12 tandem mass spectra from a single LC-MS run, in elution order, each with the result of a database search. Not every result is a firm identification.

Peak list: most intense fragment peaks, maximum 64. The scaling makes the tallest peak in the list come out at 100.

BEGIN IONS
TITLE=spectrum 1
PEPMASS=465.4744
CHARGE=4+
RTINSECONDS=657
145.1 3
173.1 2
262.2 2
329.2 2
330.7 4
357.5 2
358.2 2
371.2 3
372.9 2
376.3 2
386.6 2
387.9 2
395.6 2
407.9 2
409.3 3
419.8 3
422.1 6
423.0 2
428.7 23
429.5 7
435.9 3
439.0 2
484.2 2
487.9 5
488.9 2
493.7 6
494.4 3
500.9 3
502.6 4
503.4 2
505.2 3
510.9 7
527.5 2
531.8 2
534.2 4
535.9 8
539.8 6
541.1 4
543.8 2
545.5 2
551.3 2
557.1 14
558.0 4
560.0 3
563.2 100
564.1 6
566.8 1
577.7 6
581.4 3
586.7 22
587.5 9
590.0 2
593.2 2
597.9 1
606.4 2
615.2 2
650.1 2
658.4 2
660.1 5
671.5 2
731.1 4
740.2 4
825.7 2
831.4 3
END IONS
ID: TAAHC[Carbamidomethyl]FTVDDKEHSIK
Certainty: confident, 99%
Formula: C79H123N23O27S; Observed mass: 1857.868 Da; Specificity: one end was not made by the enzyme
Peak identities: 145.1 (a2); 428.7 (y7^2); 535.9 (y9^2); 541.1 (b5); 557.1 (y14-H2O^3); 560.0 (b10^2); 563.2 (y14^3); 586.7 (y10^2 or y15^3)

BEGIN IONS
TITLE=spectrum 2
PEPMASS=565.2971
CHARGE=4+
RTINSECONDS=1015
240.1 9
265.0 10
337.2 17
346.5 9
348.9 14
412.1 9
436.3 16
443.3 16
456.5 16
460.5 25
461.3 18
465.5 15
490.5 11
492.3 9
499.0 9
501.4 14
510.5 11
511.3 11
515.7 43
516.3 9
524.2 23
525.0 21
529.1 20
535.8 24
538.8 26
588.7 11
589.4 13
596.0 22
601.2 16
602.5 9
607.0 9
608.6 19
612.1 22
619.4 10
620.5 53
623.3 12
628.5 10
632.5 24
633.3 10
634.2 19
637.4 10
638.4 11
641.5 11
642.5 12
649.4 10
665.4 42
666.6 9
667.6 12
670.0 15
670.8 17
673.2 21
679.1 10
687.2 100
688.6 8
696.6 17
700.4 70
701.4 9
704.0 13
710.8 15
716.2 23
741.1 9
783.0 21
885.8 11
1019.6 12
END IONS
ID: AQHVFQ[Deamidated]HAVPQEGKPITNQK
Certainty: leaning, 80%
Observed mass: 2257.159 Da
Peak identities: 337.2 (b3); 436.3 (b4); 510.5 (b9^2 or y14-H2O^3); 620.5 (y11^2); 670.0 (y12^2); 687.2 (b12^2 or y18^3); 700.4 (y6); 701.4 (y6 iso1); 716.2 (b13^2); 1019.6 (b9)

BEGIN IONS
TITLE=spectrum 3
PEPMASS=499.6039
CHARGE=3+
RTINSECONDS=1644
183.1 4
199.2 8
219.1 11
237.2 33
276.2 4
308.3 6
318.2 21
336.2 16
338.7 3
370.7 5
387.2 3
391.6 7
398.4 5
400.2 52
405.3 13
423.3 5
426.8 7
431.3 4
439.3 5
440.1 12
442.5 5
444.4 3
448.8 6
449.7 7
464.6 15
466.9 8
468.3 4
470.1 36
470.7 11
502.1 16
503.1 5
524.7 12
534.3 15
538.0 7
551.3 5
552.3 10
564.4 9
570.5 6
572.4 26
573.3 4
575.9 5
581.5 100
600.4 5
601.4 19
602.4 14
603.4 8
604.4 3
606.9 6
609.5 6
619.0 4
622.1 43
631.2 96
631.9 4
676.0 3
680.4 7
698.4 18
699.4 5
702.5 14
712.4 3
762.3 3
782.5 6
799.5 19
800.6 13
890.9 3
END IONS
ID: [Formyl]-AHVSFKPTVAQQR
Certainty: fairly confident, 85%
Formula: C66H105N21O19; Observed mass: 1495.790 Da
Peak identities: 219.1 (b2-H2O); 237.2 (b2); 308.3 (a3); 318.2 (b3-H2O); 336.2 (b3); 398.4 (b7^2); 400.2 (y7^2); 423.3 (b4); 431.3 (y3); 448.8 (b8^2); 464.6 (y8^2); 538.0 (y9^2); 552.3 (b5-H2O); 572.4 (y10-H2O^2); 581.5 (y10^2); 601.4 (y5); 622.1 (y11-H2O^2); 631.2 (y11^2); 680.4 (b6-H2O); 698.4 (b6); 702.5 (y6); 799.5 (y7)

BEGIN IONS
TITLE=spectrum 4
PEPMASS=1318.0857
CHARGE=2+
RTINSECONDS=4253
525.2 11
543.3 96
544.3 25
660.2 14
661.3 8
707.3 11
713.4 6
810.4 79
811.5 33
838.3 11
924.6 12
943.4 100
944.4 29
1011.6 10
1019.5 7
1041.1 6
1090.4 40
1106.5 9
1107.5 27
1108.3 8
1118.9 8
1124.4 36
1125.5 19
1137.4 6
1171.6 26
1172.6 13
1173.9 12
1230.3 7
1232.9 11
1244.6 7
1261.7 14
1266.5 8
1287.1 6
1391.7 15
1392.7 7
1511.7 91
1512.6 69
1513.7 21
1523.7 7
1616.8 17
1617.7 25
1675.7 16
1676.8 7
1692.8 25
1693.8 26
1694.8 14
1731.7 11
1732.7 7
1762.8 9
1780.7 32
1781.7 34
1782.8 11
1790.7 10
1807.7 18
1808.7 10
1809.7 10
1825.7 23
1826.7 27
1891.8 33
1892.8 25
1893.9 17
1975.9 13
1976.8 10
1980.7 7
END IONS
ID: WSGQTAIC[Carbamidomethyl]DN[Ammonia-loss]GAGYC[Carbamidomethyl]SNPGIPIGTR
Certainty: doubtful, 35%
Observed mass: 2634.157 Da
Peak identities: 543.3 (y5); 544.3 (y5 iso1); 713.4 (y7); 810.4 (y8); 811.5 (y8 iso1); 924.6 (y9); 1011.6 (y10); 1019.5 (b9); 1171.6 (y11); 1172.6 (y11 iso1); 1244.6 (b12); 1391.7 (y13); 1392.7 (y13 iso1); 1616.8 (y16); 1731.7 (y17); 1732.7 (y17 iso1); 1807.7 (b17-H2O); 1825.7 (b17); 1826.7 (b17 iso1); 1891.8 (y18); 1892.8 (y18 iso1)

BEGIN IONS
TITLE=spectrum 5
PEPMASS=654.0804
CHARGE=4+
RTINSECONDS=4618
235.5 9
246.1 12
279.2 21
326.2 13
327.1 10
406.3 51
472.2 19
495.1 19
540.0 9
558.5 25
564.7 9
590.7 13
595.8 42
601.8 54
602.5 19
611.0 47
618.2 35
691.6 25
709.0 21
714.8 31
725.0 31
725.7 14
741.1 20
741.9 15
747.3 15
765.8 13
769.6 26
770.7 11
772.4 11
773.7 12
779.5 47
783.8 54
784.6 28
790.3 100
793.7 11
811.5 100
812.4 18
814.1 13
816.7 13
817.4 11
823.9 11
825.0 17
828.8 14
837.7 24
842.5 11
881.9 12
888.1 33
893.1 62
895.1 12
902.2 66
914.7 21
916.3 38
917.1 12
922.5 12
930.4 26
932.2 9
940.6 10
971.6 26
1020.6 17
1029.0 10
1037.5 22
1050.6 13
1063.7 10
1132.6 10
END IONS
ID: unidentified
Observed mass: 2612.292 Da

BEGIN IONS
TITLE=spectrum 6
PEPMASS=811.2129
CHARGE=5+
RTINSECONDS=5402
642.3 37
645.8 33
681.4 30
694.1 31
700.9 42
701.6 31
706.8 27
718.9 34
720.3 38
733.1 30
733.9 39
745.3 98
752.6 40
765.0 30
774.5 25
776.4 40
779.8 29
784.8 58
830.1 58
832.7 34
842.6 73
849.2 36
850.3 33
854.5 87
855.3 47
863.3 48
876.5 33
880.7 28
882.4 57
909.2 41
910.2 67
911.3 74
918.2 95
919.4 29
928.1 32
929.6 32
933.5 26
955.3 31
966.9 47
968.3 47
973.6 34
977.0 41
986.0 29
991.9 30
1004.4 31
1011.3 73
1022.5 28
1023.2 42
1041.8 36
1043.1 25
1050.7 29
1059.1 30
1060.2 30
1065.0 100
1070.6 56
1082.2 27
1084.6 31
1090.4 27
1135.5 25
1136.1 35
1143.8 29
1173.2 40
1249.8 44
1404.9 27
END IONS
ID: VGEVLKFSC[Carbamidomethyl]KPGFTIVGPNSVQC[Carbamidomethyl]YHFGLSPDLPIC[Carbamidomethyl]K as its M+1 isotope
Certainty: leaning, 80%
Observed mass: 4051.028 Da (M+1 peak)
Peak identities: 745.3 (y6); 842.6 (y7); 929.6 (y8); 1050.7 (b20-H2O^2); 1173.2 (b22^2)

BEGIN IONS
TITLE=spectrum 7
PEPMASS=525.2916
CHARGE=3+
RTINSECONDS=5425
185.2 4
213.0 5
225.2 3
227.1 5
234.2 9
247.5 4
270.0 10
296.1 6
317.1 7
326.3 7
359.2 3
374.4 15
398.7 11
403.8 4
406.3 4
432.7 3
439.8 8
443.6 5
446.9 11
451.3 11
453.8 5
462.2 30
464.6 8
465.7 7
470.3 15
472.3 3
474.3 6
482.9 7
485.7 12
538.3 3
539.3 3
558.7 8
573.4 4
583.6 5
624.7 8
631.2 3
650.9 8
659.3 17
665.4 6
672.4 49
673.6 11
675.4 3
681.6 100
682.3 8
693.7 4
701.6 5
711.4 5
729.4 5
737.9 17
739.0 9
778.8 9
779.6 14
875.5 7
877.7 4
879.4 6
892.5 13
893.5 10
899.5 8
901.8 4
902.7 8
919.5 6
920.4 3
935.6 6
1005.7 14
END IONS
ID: VLLDQLGT[Dehydrated]TISFER
Certainty: tentative, 45%
Close rivals: VLLDQLGTT[Dehydrated]ISFER, tentative, 45%
Too few site-determining ions to place the modification firmly.
Observed mass: 1572.853 Da
Peak identities (best match): 185.2 (a2); 270.0 (y4^2); 326.3 (b3); 446.9 (y8^2); 451.3 (y3); 462.2 (b9^2); 538.3 (y4); 624.7 (y11^2); 665.4 (b6-NH3); 672.4 (y12-H2O^2); 681.6 (y12^2); 682.3 (b6); 737.9 (y13^2); 892.5 (y8); 1005.7 (y9)

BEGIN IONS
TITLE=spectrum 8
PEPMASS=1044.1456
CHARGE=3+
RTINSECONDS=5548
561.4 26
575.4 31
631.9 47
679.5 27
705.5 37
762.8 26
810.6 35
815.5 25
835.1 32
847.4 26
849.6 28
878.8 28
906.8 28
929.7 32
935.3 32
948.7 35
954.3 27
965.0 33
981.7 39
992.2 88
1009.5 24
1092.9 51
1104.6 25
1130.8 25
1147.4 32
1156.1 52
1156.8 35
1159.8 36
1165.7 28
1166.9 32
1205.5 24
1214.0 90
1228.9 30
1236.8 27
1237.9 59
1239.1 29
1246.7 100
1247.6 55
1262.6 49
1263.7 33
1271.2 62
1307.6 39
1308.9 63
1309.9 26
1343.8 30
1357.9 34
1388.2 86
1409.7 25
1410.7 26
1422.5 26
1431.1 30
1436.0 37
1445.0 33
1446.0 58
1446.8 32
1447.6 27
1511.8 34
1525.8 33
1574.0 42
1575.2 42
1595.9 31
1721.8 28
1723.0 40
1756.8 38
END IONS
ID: [Formyl]-ELSSFIDKGQELC[Carbamidomethyl]ADYSENTFTEYKK
Certainty: tentative, 50%
Close rivals: ELSS[Formyl]FIDKGQELC[Carbamidomethyl]ADYSENTFTEYKK, doubtful, 20%; ELS[Formyl]SFIDKGQELC[Carbamidomethyl]ADYSENTFTEYKK, doubtful, 20%
Too few site-determining ions to place the modification firmly.
Observed mass: 3129.415 Da
Peak identities (best match): 631.9 (b11^2); 705.5 (b6); 762.8 (y12^2); 815.5 (y6); 847.4 (y21^3); 878.8 (y14^2); 935.3 (y15^2); 948.7 (b8); 954.3 (y24^3); 992.2 (y25^3); 1156.1 (y19^2); 1159.8 (y9); 1214.0 (y20^2); 1246.7 (y10); 1247.6 (y10 iso1); 1262.6 (b11); 1263.7 (b11 iso1); 1343.8 (y22^2); 1409.7 (y11); 1410.7 (y11 iso1); 1431.1 (y24^2); 1595.9 (y13); 1721.8 (b15)

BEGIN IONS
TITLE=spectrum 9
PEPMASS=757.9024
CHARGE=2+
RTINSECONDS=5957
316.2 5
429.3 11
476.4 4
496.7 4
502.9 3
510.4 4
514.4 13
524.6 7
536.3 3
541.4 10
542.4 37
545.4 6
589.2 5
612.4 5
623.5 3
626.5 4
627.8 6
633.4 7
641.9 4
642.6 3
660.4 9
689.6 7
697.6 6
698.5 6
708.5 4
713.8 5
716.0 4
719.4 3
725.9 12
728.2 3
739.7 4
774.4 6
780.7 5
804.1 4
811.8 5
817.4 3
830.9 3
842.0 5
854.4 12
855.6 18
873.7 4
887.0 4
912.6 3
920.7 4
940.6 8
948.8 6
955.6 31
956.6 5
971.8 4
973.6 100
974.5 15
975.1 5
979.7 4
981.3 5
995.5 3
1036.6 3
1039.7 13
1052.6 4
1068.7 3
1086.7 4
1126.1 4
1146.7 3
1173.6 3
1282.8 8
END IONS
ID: ITDVIPSEAINELT
Certainty: fairly confident, 90%
Formula: C66H111N15O25; Observed mass: 1513.790 Da; Specificity: one end was not made by the enzyme
Peak identities: 429.3 (b4); 476.4 (y4); 514.4 (a5); 542.4 (b5); 660.4 (y6); 708.5 (b7-H2O); 855.6 (b8); 973.6 (y9); 974.5 (y9 iso1); 1039.7 (b10); 1068.7 (y10-H2O); 1086.7 (y10); 1282.8 (b12)

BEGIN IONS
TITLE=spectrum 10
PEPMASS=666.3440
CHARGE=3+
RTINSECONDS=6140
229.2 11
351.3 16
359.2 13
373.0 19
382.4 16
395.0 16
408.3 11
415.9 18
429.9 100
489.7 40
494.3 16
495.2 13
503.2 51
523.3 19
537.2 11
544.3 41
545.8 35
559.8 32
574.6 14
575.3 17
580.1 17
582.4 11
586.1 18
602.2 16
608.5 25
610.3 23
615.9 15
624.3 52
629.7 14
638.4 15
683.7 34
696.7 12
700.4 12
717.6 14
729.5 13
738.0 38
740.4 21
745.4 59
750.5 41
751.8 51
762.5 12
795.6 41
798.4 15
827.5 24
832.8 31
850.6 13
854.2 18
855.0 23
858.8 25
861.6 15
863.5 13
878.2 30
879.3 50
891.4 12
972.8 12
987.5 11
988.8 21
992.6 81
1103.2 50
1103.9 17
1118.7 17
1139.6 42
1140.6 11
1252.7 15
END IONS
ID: [Formyl]-TIHDLHLFIENIDFNK
Certainty: leaning, 70%
Close rivals: T[Formyl]IHDLHLFIENIDFNK, doubtful, 10%
Too few site-determining ions to place the modification firmly.
Observed mass: 1996.010 Da
Peak identities (best match): 408.3 (y3); 429.9 (b7^2); 494.3 (b8-H2O^2); 503.2 (b8^2); 523.3 (y4); 559.8 (b9^2); 608.5 (b5); 624.3 (b10^2); 738.0 (b12^2); 745.4 (b6); 750.5 (y6); 751.8 (y12^2); 795.6 (b13^2); 861.6 (y7-H2O); 878.2 (y14^2); 879.3 (y7); 987.5 (b8-H2O); 992.6 (y8); 1118.7 (b9); 1139.6 (y9); 1140.6 (y9 iso1); 1252.7 (y10)

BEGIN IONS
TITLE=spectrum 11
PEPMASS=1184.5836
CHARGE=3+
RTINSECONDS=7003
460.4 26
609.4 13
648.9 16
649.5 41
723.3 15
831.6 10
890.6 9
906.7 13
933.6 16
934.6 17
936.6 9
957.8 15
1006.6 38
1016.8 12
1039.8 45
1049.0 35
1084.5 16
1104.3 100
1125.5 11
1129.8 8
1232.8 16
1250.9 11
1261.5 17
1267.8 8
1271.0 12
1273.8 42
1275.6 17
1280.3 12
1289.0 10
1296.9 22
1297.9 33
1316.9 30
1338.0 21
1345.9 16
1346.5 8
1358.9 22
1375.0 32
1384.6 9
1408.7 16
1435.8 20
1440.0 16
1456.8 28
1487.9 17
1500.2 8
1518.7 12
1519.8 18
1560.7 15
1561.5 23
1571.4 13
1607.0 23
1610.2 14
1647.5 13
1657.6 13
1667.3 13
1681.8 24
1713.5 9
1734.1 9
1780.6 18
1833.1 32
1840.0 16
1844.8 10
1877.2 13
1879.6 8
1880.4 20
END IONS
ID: [Formyl]-C[Carbamidomethyl]TEEGKWSPELPVC[Carbamidomethyl]APIIC[Carbamidomethyl]PPPSIPTFATLR
Certainty: doubtful, 30%
Observed mass: 3550.729 Da
Peak identities: 460.4 (y4 or b7^2); 648.9 (y12^2); 890.6 (y16^2); 1039.8 (b18-H2O^2); 1049.0 (b18^2); 1104.3 (y20^2); 1232.8 (b10); 1273.8 (y23^2); 1296.9 (y12); 1316.9 (y24^2); 1345.9 (b11); 1456.8 (y13)

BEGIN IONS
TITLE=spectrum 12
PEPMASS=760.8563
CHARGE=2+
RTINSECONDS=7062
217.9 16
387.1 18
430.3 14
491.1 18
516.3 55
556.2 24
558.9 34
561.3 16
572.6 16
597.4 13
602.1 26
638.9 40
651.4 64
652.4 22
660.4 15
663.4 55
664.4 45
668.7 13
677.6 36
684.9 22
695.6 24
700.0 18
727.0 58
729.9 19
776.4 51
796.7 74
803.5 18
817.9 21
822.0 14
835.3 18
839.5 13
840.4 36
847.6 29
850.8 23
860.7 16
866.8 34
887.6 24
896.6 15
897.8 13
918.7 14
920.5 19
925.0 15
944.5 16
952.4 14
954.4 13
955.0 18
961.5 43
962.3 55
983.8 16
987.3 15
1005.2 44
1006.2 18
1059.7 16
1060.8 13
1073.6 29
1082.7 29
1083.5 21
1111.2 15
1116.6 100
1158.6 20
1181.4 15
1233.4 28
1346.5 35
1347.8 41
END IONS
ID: [Formyl]-TDC[Carbamidomethyl]PGDALFDLLR
Certainty: leaning, 70%
Close rivals: T[Formyl]DC[Carbamidomethyl]PGDALFDLLR, doubtful, 15%
Too few site-determining ions to place the modification firmly.
Observed mass: 1519.698 Da
Peak identities (best match): 387.1 (b3-H2O); 516.3 (y4); 558.9 (y10^2); 638.9 (y11^2); 663.4 (y5); 776.4 (y6); 847.6 (y7); 944.5 (y8-H2O); 962.3 (y8); 987.3 (b9-H2O); 1005.2 (b9); 1006.2 (b9 iso1); 1116.6 (y10); 1233.4 (b11); 1346.5 (b12)

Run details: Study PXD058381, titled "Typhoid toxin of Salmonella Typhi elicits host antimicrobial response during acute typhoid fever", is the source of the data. Taxonomy: Homo sapiens. Experimental condition: material: blood plasma, immunodepleted of 14 abundant proteins. Digestion of the proteins employed trypsin. Mass spectrometer: LTQ Orbitrap Elite. Fragmentation method: CID. The fragment scans are low resolution (about ±0.5 m/z).